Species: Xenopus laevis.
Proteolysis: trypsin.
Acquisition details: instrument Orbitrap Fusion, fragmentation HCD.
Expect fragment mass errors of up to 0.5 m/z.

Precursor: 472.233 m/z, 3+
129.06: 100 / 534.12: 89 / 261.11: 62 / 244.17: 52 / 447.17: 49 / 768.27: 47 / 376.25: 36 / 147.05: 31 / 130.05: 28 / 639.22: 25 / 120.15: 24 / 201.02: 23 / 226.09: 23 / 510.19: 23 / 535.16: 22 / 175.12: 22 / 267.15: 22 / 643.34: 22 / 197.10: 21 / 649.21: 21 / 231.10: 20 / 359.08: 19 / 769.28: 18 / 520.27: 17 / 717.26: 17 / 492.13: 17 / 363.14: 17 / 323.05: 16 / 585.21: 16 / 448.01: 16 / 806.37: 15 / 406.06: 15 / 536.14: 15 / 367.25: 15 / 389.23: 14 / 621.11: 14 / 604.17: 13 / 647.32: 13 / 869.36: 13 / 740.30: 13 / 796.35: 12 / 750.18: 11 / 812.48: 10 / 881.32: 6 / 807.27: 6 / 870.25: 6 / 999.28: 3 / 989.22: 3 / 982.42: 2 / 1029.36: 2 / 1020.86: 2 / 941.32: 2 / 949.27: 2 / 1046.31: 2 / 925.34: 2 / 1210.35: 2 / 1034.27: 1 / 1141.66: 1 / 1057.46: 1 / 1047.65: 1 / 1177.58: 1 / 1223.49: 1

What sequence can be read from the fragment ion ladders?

Neutral mass 1413.677 Da (precursor m/z 472.233, 3+).

We read the y series from the C-terminus, starting from water plus a proton (19.018):
y1 147.05: +128.03 = K/Q
y2 261.11: +114.06 = N
y3 376.25: +115.14 = D
y4 447.17: +70.92 = A
y5 534.12: +86.95 = S
y6 647.32: +113.20 = L/I
Subtracting the last y ion from MH+: 767.36 = a gap, not read here

b ladder, read from the N-terminal end, beginning with a proton (1.007):
b(n) 363.14: +362.13 = a gap, not read here
b(n) 510.19: +147.05 = F
b(n) 639.22: +129.03 = E
b(n) 768.27: +129.05 = E
b(n) 881.32: +113.05 = L/I

Reading, N- to C-terminus: [gap 362.13]FEELSADN(K/Q) (unresolved stretches are given as masses). L is written for L/I.

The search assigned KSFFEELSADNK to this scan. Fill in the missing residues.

362.13 Da is KSF, whose residues add up to 362.195.
Its calculated mass is 1413.678 Da, and the precursor gives 1413.677.

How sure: 99%
Fragment assignments: 129.06 y1-H2O, 534.12 y5, 261.11 y2, 447.17 y4, 768.27 b6, 376.25 y3, 147.05 y1, 639.22 b5, 120.15 imm. F, 510.19 b4, 535.16 y5 13C, 359.08 y3-NH3, 769.28 b6 13C, 520.27 b9^2, 492.13 b4-H2O, 363.14 b3, 448.01 y4 13C, 647.32 y6, 881.32 b7